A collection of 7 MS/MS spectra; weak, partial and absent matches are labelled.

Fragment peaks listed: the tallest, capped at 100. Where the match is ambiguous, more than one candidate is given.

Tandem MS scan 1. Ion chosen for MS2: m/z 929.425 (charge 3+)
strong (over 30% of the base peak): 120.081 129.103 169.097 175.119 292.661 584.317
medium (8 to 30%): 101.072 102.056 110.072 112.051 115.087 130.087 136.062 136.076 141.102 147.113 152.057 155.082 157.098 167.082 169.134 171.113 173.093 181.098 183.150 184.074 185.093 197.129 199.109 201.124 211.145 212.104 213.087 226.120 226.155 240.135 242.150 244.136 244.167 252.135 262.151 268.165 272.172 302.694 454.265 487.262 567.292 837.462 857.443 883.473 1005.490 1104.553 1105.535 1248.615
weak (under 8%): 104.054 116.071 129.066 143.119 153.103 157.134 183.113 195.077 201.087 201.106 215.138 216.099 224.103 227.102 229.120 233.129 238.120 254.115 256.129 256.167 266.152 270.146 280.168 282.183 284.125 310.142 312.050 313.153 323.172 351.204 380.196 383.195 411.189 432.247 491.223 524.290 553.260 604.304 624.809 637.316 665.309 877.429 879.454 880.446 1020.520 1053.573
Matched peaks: 104.05 = imm(M) | 120.08 = imm(F) | 143.12 = a2 | 153.10 = b2-H2O | 171.11 = b2 | 175.12 = y1 | 216.10 = internal GSA | 242.15 = b3 | 244.14 = y5 2+ | 252.14 = internal PPG | 292.66 = y6 2+ | 313.15 = internal PGSA | 351.20 = internal PGVP | 487.26 = y5 | 567.29 = y6-NH3 | 584.32 = y6 | 624.81 = y14-H3PO4 2+ | 837.46 = y9 | 1020.52 = y12-H3PO4 | 1248.62 = y14-H3PO4
Leading candidate: LGAVSGGSGWAFGSGM(+15.99)PMGGS(+79.97)PGVPPGSAR with an M+2 precursor (75%)

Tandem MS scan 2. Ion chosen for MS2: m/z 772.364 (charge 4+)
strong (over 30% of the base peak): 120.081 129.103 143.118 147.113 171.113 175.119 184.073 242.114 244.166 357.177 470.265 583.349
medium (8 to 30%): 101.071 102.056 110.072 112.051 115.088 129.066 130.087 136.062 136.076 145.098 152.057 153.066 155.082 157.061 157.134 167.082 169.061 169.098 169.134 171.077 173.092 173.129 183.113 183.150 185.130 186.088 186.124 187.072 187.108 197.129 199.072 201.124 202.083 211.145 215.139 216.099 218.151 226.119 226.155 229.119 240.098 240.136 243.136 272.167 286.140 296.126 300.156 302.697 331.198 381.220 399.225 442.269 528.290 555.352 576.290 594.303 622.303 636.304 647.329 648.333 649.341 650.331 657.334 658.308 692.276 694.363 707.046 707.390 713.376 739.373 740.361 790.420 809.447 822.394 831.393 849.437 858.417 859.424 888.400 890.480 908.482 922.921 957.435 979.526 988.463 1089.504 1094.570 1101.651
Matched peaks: 101.07 = imm(Q) | 110.07 = imm(H) | 129.10 = y1-H2O | 130.09 = y1-NH3 | 143.12 = a2 | 147.11 = y1 | 171.11 = b2 | 226.12 = y4-NH3 2+ | 226.16 = y2-H2O | 244.17 = y2 | 286.14 = internal GLD | 300.16 = internal LDA | 331.20 = y3 | 357.18 = internal GLDA | 399.23 = b4 | 442.27 = a5 | 470.27 = b5 | 555.35 = a6 | 583.35 = b6 | 594.30 = y6-H3PO4 | 692.28 = y6 | 790.42 = y8-H3PO4 | 888.40 = y8
Leading candidate: LGLDAILGQSSTAVSNTDGKTS(+79.97)PVGS(+79.97)HSPK with an M+2 precursor (75%); else LGLDAILGQSSTAVSNTDGKTS(+79.97)PVGSHS(+79.97)PK with an M+2 precursor (10%)
Protein's organism: Neurospora crassa

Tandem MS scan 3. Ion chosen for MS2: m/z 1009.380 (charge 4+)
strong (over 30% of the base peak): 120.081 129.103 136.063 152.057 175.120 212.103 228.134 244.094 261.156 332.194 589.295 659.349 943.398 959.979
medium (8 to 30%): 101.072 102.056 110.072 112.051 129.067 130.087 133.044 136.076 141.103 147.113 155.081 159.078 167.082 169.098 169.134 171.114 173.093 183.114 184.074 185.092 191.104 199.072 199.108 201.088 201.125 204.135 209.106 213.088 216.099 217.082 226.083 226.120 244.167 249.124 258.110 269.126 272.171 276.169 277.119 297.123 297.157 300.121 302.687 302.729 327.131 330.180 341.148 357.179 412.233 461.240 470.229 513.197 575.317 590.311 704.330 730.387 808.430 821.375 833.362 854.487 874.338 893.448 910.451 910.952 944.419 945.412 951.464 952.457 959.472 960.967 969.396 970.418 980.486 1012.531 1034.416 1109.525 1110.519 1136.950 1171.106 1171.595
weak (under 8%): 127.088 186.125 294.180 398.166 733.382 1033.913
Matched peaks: 102.06 = imm(E) | 120.08 = imm(F) | 129.10 = y1-H2O | 130.09 = y1-NH3 | 133.04 = imm(C(cam)) | 147.11 = y1 | 186.13 = y2-H2O | 204.14 = y2 | 228.13 = b2 | 244.09 = internal DGA | 258.11 = internal GAE | 261.16 = y3 | 269.13 = internal GPN | 332.19 = y4 | 341.15 = internal PNE | 357.18 = b3 | 398.17 = internal GPNE | 461.24 = y5 | 513.20 = internal PNEDG | 589.30 = y7 | 704.33 = y8 | 821.38 = b7 | 833.36 = y9 | 969.40 = y18-H3PO4 2+ | 1033.91 = y19-H3PO4 2+ | 1034.42 = y19-H3PO4 2+ M+1
Leading candidate: INETDTFGPNEDGDC(+57.02)GFEFDEDRDS(+79.97)EEEDGAEAGGK with an M+1 precursor (80%); else INETDTFGPN(+0.98)EDGDC(+57.02)GFEFDEDRDS(+79.97)EEEDGAEAGGK (5%)
Protein's organism: Neurospora crassa

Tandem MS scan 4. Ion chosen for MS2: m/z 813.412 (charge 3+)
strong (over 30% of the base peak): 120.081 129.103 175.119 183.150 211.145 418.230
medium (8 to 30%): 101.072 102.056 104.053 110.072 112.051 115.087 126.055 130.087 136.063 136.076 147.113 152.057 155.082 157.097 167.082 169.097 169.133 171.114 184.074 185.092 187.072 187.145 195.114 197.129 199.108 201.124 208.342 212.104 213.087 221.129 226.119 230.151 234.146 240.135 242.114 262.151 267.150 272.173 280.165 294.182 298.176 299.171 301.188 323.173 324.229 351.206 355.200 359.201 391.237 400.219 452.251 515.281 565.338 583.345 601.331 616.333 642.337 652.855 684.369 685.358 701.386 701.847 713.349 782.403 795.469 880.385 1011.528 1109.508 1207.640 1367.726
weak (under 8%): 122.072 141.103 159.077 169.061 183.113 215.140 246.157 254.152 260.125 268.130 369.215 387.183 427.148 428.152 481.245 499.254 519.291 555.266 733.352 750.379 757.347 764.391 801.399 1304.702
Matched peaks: 104.05 = imm(M) | 129.10 = y1-H2O | 130.09 = y1-NH3 | 147.11 = y1 | 183.15 = a2 | 211.15 = b2 | 234.15 = y2 | 242.11 = internal SAT-H2O | 260.13 = internal SAT | 280.17 = internal PIS-H2O | 298.18 = internal PIS | 301.19 = internal TKA | 324.23 = b3 | 369.22 = internal PISA | 400.22 = y4-H2O | 418.23 = y4 | 515.28 = internal PSTTK | 565.34 = b6-H2O | 583.35 = b6 | 616.33 = y6 | 684.37 = y14-H3PO4 2+ | 685.36 = y7-H3PO4 | 733.35 = y14 2+ | 782.40 = y8-H3PO4 | 880.39 = y8 | 1367.73 = y14-H3PO4
Leading candidate: IPISATLGSMPSTTKAPS(+79.97)PTPSSK with an M+2 precursor (90%)
Elemental formula: C102H175N26O38PS
Protein's organism: Neurospora crassa

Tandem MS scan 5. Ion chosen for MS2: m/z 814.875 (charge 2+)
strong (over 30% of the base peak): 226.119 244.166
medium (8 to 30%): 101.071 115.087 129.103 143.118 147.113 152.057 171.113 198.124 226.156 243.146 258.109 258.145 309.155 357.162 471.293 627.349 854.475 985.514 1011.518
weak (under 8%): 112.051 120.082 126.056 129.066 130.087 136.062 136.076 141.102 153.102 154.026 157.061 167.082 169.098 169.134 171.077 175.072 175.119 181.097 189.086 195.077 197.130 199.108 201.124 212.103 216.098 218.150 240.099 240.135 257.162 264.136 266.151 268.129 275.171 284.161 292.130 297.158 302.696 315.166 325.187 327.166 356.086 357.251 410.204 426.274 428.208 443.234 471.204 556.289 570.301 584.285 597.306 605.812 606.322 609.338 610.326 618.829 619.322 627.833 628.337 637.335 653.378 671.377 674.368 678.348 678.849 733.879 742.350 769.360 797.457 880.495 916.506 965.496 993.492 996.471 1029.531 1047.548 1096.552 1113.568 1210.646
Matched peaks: 101.07 = imm(Q) | 129.10 = y1-H2O | 130.09 = y1-NH3 | 147.11 = y1 | 157.06 = b2-H2O | 175.07 = b2 | 226.16 = y2-H2O | 240.14 = internal GIS-H2O | 244.17 = y2 | 258.11 = b3-H3PO4 | 258.15 = internal GIS | 315.17 = internal GGIS | 356.09 = b3 | 357.16 = internal PQM | 357.25 = y3 | 426.27 = y4-H2O | 471.20 = internal PQMGG | 584.29 = internal PQMGGI | 627.83 = y13-H2O 2+ | 628.34 = y13-H2O 2+ M+1 | 671.38 = y7-H2O | 678.35 = y14-H3PO4 2+ | 678.85 = y14-H3PO4 2+ M+1 | 916.51 = y10 | 1029.53 = y11-H2O | 1047.55 = y11
Leading candidate: SST(+79.97)PQMGGISGTSIPK with an M+1 precursor (45%); else SSTPQMGGISGTS(+79.97)IPK with an M+1 precursor (30%); else SSTPQMGGIS(+79.97)GTSIPK with an M+1 precursor (5%)
Protein's organism: Neurospora crassa

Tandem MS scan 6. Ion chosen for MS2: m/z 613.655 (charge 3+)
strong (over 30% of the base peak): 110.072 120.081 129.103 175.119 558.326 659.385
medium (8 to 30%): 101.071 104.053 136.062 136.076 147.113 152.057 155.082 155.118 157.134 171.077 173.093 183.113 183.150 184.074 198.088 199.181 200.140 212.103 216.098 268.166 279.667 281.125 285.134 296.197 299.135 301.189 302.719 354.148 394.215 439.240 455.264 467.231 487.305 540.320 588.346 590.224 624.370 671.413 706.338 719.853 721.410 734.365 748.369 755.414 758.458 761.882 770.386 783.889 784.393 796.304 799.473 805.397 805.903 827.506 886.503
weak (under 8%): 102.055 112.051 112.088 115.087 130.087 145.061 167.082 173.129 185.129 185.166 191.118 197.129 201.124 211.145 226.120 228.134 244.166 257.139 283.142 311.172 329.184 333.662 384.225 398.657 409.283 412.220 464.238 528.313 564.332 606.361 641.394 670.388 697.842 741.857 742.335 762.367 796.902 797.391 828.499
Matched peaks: 101.07 = imm(Q) | 104.05 = imm(M) | 129.10 = y1-H2O | 130.09 = y1-NH3 | 147.11 = y1 | 199.18 = a2 | 279.67 = y6 2+ | 296.20 = b3-H2O | 409.28 = b4-H2O | 540.32 = y6-H2O | 558.33 = y6 | 624.37 = b6-H3PO4 | 671.41 = y7 | 706.34 = y14 2+ | 755.41 = b7-H3PO4 | 797.39 = y16-H2O 2+ | 799.47 = y9 | 886.50 = y10
Leading candidate: ILSLS(+79.97)QMVSGALPGGSIK with an M+1 precursor (50%); else ILS(+79.97)LSQMVSGALPGGSIK with an M+1 precursor (40%)
Protein's organism: Neurospora crassa

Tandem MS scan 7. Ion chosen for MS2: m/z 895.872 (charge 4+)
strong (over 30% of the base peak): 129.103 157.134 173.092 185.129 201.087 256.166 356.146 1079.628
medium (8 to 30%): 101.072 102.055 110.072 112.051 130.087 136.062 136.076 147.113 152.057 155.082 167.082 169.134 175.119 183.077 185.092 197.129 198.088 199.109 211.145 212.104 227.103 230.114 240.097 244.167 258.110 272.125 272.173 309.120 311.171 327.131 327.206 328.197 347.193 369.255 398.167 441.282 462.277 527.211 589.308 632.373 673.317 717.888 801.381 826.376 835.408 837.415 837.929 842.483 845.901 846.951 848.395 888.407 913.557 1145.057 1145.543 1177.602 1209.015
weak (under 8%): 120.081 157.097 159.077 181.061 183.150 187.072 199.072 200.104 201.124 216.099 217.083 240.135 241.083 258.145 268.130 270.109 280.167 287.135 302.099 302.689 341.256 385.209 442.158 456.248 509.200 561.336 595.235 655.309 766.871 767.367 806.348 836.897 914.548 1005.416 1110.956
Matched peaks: 101.07 = imm(Q) | 102.06 = imm(E) | 110.07 = imm(H) | 129.10 = y1-H2O | 130.09 = y1-NH3 | 147.11 = y1 | 157.13 = a2 | 185.13 = b2 | 198.09 = internal SGA-H2O | 216.10 = internal SGA | 256.17 = b3 | 258.15 = y2-H2O | 272.13 = internal AEA | 327.13 = internal PND | 347.19 = y3 | 385.21 = internal ALAE | 398.17 = internal APND | 527.21 = internal PNDAE | 655.31 = y6-H2O | 673.32 = y6 | 801.38 = y8 | 888.41 = y9 | 1110.96 = y21-H3PO4 2+ | 1209.02 = y23-H3PO4 2+
Leading candidate: ALALAEAES(+79.97)QPVTES(+79.97)EAAHDEHEDSGAPNDAEK with an M+2 precursor (50%); else ALALAEAES(+79.97)QPVT(+79.97)ESEAAHDEHEDSGAPNDAEK with an M+2 precursor (35%)
Protein's organism: Neurospora crassa

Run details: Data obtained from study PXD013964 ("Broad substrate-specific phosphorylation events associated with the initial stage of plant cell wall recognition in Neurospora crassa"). Sample source (organism): Neurospora crassa. Digestion of the proteins employed trypsin. Note that the instrument was Q Exactive.